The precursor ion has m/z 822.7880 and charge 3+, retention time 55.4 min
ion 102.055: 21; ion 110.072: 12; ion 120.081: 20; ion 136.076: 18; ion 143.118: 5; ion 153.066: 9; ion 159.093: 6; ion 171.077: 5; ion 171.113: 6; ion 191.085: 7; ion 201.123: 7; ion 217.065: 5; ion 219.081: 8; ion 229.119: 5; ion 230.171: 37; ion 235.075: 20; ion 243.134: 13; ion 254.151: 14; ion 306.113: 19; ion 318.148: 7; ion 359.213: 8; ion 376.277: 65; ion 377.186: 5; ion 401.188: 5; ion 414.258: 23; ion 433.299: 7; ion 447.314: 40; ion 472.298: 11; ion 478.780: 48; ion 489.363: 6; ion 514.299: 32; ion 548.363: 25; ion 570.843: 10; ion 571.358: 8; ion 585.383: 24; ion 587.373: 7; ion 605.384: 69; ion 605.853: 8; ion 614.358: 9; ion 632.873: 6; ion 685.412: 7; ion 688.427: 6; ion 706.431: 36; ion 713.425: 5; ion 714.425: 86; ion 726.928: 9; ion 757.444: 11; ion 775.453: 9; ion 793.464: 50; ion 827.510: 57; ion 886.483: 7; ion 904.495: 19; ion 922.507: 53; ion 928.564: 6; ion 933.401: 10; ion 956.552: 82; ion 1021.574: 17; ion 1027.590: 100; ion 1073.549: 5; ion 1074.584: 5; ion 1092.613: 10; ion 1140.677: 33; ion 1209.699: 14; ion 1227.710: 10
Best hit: [TMT6plex]-ELLELEALSM[Oxidation]AVESTGTAK[TMT6plex]
Confidence: secure, 99%
Modifications: a TMT 6/10/11-plex tag on the N-terminus, oxidation on M10 and a TMT 6/10/11-plex tag on K19
Elemental formula: C101[13C]8H186N22[15N]2O37S
Share of listed intensity explained: 76%
Bonds covered: 18 of 18
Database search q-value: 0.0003
Measured neutral mass: 2465.342 Da
Order not fixed by the main ion series: none
What each peak is: {"immonium E": 102.055, "int. AV-CO": 143.118, "int. AV": 171.113, "int. M[Oxidation]A-CO": 191.085, "int. LS": 201.123, "int. SM[Oxidation]-H2O": 217.065, "int. M[Oxidation]A": 219.081, "int. VE": 229.119, "whole tag": 230.171, "int. SM[Oxidation]": 235.075, "int. LE": 243.134, "int. SM[Oxidation]A": 306.113, "int. M[Oxidation]AV": 318.148, "b1": 359.213, "y1": 376.277, "y2": 447.314, "b2": 472.298, "y3": 548.363, "b3": 585.383, "y4-H2O": 587.373, "y4": 605.384, "y5-H2O": 688.427, "y5": 706.431, "b4": 714.425, "y6-H2O": 775.453, "y6": 793.464, "b5": 827.510, "y7-H2O": 904.495, "y7": 922.507, "a6": 928.564, "b6": 956.552, "y8": 1021.574, "b7": 1027.590, "y9": 1092.613, "b8": 1140.677, "b9-H2O": 1209.699, "b9": 1227.710}

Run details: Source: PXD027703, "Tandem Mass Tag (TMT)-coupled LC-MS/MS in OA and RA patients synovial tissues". The sample was taken from Homo sapiens. Experimental condition: run type: fraction series; material: synovial tissue; mixed groups: rheumatoid arthritis pools and osteoarthritis pools; extract: high pH reversed-phase peptide fraction. The proteins underwent trypsin digestion. Acquired on Q Exactive with HCD.